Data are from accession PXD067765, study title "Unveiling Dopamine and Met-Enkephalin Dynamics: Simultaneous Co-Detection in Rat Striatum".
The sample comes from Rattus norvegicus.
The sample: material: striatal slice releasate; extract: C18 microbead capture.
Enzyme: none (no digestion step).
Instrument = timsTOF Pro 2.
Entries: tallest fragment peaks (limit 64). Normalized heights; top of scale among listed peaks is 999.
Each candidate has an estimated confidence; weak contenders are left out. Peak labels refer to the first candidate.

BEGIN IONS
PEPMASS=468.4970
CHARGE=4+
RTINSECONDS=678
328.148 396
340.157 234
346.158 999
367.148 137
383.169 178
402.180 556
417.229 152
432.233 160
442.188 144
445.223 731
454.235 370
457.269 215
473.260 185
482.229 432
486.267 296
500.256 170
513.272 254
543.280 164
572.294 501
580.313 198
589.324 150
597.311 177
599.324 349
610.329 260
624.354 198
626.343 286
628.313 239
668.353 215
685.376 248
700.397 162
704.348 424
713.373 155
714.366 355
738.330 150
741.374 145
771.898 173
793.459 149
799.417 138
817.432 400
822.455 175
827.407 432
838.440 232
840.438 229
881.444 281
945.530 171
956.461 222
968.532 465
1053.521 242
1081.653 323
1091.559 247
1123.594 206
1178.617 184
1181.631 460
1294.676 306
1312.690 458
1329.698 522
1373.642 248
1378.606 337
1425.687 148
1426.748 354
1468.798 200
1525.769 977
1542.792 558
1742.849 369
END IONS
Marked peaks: 589.324 = y(5), 704.348 = y(6) +D, 817.432 = y(7) +I, 945.530 = y(8) +K, 473.260 = y(8)^2+, 1329.698 = y(13), 1426.748 = y(14) +P, 346.158 = b(3) +AHH, 445.223 = b(4) +V, 580.313 = b(17)^3+, 572.294 = y(5)-NH3, 799.417 = y(7)-H2O, 599.324 = y(11)-H2O^2+, 628.313 = y(12)-NH3^2+, 1312.690 = y(13)-NH3, 328.148 = b(3)-H2O, 417.229 = a(4), 383.169 = internal PGGGN, 457.269 = internal SQKL, 482.229 = internal PGGGNV
Candidate peptides:
1) AHHVPGGGNVKIDSQKLN (99%)
Molecular formula: C80H131N27O25
Calculated monoisotopic mass: 1869.9809 Da
Mass error: -11.8 ppm
Intensity explained: 37%
Bonds covered: 8 of 17
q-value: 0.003
Source protein: Microtubule-associated protein 2 (Map2, P15146)
Species: Rattus norvegicus
Residues the ladder does not order: A1-H3, G6-V10, S14-L17